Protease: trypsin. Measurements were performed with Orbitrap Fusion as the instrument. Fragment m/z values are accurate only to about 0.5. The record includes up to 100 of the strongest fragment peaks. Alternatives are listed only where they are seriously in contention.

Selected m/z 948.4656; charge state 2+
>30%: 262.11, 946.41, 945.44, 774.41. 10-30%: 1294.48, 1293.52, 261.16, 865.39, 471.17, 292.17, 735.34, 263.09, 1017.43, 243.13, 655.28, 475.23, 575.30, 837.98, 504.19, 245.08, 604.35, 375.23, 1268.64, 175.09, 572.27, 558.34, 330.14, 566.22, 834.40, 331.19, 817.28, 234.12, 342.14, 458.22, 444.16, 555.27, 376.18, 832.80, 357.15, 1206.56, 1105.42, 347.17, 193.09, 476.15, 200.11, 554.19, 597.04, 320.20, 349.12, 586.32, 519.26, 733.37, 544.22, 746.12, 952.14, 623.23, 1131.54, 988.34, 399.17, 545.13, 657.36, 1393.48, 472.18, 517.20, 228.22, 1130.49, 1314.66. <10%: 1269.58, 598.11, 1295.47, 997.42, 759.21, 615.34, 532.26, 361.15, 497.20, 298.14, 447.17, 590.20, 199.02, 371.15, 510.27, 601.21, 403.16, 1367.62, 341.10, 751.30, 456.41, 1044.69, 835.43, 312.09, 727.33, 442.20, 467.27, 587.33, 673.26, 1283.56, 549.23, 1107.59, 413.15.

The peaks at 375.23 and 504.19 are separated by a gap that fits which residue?
They sit 128.96 apart, and that matches glutamate (E) (residue mass 129.04).

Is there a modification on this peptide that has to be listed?
Yes. Modification(s): carbamidomethylation on C8.

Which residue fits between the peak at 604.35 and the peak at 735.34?
The residue mass of methionine (M) is 131.04, which matches the gap of 130.99.

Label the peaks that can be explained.
234.12 = a2 | 243.13 = y2-H2O | 245.08 = b2-NH3 | 261.16 = y2 | 262.11 = b2 | 347.17 = a3 | 357.15 = b3-H2O or y3-NH3 | 375.23 = b3 | 458.22 = y4-NH3 | 475.23 = y4 | 504.19 = b4 | 575.30 = a5 | 586.32 = y5-H2O or b5-NH3 | 604.35 = y5 | 673.26 = b6-NH3 | 735.34 = y6 | 774.41 = b7-NH3 | 945.44 = y8 | 1105.42 = y9 | 1206.56 = y10 | 1293.52 = y11

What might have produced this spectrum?
1. FNIEVSTC[Carbamidomethyl]PIMETLNK (0.99)

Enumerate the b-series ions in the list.
b2, b3 and b4.

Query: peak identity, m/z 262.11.
m/z 262.11 corresponds to b2, i.e. the first 2 residues (FN), charge 1+.

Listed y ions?
y2, y4, y5, y6, y8, y9, y10 and y11.

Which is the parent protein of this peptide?
Aminotransferase, class V (Tery_0185, Q119Z8), residues 129 to 144.